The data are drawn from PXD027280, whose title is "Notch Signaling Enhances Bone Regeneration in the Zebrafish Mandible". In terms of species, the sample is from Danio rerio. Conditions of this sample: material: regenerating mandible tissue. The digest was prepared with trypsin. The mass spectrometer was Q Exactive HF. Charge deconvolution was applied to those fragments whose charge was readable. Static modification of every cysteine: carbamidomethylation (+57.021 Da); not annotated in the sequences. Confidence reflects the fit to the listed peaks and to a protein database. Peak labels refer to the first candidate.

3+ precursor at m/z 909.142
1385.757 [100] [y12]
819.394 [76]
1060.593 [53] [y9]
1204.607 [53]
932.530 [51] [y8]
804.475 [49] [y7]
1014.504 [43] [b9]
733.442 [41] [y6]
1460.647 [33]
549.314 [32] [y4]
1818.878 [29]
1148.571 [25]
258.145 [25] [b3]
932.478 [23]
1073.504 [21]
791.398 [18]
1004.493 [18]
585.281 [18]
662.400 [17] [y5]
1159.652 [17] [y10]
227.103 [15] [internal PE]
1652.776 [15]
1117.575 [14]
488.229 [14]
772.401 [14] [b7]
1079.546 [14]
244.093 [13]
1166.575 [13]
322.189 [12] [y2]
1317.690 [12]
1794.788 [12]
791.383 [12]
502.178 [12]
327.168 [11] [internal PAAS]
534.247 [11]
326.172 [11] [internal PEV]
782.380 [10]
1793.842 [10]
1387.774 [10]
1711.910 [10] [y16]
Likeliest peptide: SAVIQCINQPAASPEVQQAAIQVFR
Assignment confidence: 99%
PTMs: only the fixed ones | Elemental formula: C118H193N35O37S | Theoretical neutral mass: 2724.4017 Da | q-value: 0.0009 | Source protein: Apolipoprotein Bb, tandem duplicate 1 isoform X1 (apobb.1, A0A8M2B7H0) | Precursor neutral mass: 2724.404 Da